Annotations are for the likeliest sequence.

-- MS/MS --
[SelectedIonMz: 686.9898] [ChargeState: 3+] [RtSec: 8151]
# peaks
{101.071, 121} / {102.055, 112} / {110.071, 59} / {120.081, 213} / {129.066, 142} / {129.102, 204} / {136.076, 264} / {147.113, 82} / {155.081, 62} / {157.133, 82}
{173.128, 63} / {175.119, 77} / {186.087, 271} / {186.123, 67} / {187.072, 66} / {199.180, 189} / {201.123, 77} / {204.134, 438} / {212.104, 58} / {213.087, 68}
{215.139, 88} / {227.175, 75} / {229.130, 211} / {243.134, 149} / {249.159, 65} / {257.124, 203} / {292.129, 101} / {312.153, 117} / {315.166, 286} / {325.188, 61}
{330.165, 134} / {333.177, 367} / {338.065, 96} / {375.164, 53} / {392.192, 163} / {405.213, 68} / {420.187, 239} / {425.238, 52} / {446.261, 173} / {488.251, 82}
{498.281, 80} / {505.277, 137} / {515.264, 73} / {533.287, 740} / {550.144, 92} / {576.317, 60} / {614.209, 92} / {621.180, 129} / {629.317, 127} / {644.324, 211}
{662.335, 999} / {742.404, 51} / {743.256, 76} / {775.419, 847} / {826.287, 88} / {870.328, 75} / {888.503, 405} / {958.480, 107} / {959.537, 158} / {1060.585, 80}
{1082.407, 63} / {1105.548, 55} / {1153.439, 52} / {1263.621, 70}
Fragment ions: a2 101.071, immonium E 102.055, b2 129.066, y1-H2O 129.102, immonium Y 136.076, y1 147.113, internal-SI-CO 173.128, b3 186.087, y2-H2O 186.123, internal-GE 187.072, internal-LI-CO 199.180, internal-SI 201.123, y2 204.134, internal-IE-CO 215.139, internal-LI 227.175, a4 229.130, internal-IE 243.134, b4 257.124, internal-GAY 292.129, internal-IES-H2O 312.153, y3-H2O 315.166, internal-IES 330.165, y3 333.177, internal-C(+47.98)GE 338.065, a5 392.192, internal-GAYI 405.213, b5 420.187, y4 446.261, b6-H2O 515.264, y5 533.287, y6-H2O 644.324, y6 662.335, y7 775.419, b9 870.328, y8 888.503, y9 959.537, y10 1060.585, b11-H2O 1082.407, b12-H2O 1153.439
Best hit: GAGAYIC(+47.98)GEETALIESIEGK, probability 85%
PTMs: trioxidation on C7
Calculated monoisotopic mass: 2057.9463 Da
Error: +0.6 ppm
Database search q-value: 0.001
Source protein: NADH dehydrogenase [ubiquinone] flavoprotein 1, mitochondrial (Ndufv1, Q91YT0)
Organism: Mus musculus
Order not shown by the fragments: G1-A2, I6-E9

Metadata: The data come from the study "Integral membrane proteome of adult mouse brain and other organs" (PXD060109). Taxon: Mus musculus. The sample: genotype: wild type; material: heart; extract: integral membrane fraction (carbonate-extracted); time: adult. Protease: trypsin.